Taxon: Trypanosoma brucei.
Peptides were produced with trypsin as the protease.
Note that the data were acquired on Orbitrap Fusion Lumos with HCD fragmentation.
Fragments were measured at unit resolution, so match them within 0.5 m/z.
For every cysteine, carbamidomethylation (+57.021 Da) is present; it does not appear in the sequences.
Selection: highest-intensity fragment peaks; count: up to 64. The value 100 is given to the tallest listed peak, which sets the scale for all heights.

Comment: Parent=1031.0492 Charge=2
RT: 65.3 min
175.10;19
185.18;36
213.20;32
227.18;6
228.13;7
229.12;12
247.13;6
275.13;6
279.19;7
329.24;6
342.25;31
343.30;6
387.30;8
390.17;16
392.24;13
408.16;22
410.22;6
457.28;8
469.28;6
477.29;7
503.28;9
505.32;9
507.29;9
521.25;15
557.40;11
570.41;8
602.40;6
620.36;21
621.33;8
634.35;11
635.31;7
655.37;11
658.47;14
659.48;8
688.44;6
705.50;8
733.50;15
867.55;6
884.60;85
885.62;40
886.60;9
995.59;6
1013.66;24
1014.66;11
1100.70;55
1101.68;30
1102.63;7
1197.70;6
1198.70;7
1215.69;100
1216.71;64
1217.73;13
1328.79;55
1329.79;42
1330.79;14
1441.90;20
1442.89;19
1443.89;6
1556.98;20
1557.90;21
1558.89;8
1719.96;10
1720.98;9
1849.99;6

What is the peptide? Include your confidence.
#1 LVEYDLIDSEPETGLLVR (confidence 99%)

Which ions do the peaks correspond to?
175.10 = y(1); 387.30 = y(3); 557.40 = y(5); 658.47 = y(6); 884.60 = y(8); 1013.66 = y(9); 507.29 = y(9)++; 1100.70 = y(10); 1215.69 = y(11); 1328.79 = y(12); 1441.90 = y(13); 1556.98 = y(14); 1719.96 = y(15); 213.20 = b(2); 342.25 = b(3); 505.32 = b(4); 620.36 = b(5); 733.50 = b(6); 867.55 = y(8)-NH3; 995.59 = y(9)-H2O; 1197.70 = y(11)-H2O; 1198.70 = y(11)-NH3; 602.40 = b(5)-H2O; 185.18 = a(2); 477.29 = a(4); 705.50 = a(6); 621.33 = b(5) 13C; 659.48 = y(6) 13C; 885.62 = y(8) 13C; 1014.66 = y(9) 13C; 1101.68 = y(10) 13C; 1216.71 = y(11) 13C; 1329.79 = y(12) 13C; 1442.89 = y(13) 13C; 1557.90 = y(14) 13C; 1720.98 = y(15) 13C